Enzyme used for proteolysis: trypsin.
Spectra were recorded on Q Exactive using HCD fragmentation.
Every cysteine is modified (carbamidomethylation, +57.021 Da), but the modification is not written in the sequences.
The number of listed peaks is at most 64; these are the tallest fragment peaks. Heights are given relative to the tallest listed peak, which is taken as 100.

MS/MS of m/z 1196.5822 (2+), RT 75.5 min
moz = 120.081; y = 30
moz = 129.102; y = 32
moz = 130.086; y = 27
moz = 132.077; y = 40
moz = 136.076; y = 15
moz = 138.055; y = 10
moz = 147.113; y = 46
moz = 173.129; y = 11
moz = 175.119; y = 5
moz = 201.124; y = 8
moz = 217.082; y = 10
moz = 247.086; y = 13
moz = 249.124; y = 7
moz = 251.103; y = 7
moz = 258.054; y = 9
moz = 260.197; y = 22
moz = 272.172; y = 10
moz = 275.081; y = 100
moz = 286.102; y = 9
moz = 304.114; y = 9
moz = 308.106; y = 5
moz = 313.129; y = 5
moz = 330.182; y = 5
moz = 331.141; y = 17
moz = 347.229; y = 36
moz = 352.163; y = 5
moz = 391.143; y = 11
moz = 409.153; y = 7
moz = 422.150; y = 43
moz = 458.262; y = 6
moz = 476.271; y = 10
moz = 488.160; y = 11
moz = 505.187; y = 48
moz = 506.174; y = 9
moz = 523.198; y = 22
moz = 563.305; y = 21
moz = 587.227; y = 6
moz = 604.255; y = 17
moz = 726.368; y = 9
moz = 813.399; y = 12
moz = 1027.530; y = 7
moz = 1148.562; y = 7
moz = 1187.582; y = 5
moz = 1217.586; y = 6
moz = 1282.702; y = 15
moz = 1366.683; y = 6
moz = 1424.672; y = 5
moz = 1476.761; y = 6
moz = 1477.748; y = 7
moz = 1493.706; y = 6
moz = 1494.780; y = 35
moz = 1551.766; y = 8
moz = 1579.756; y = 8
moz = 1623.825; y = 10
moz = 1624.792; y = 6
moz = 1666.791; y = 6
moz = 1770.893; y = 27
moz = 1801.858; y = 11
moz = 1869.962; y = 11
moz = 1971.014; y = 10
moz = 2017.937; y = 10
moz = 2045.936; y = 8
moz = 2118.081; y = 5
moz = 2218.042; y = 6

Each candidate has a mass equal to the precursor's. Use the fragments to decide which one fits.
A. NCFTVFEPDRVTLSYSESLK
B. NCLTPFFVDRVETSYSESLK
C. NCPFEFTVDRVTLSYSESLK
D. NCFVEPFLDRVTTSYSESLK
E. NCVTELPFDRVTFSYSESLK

A, sequence NCFTVFEPDRVTLSYSESLK. The matched b and y ions number 21 for A, 12 for B, 14 for C, 14 for D and 12 for E.

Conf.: 0.99
Fragment annotation: 147.11 y1, 260.20 y2, 347.23 y3, 476.27 y4, 563.31 y5, 726.37 y6, 813.40 y7, 1027.53 y9, 1282.70 y11, 1494.78 y13, 1623.83 y14, 1770.89 y15, 1869.96 y16, 1971.01 y17, 2118.08 y18, 275.08 b2, 422.15 b3, 523.20 b4, 1579.76 b13, 1666.79 b14, 2045.94 b17, 129.10 y1-H2O, 130.09 y1-NH3, 458.26 y4-H2O, 1476.76 y13-H2O, 1477.75 y13-NH3, 258.05 b2-NH3, 505.19 b4-H2O, 506.17 b4-NH3, 604.26 b5-H2O, 247.09 a2, 1551.77 a13, 2017.94 a17, 1187.58 precursor-H2O(2+), 173.13 internal TV-CO, 201.12 internal TV, 217.08 internal SE, 249.12 internal FT, 251.10 internal SY, 286.10 internal SES-H2O, 304.11 internal SES, 308.11 internal CF, 391.14 internal CFT-H2O, 409.15 internal CFT, 120.08 F immonium, 136.08 Y immonium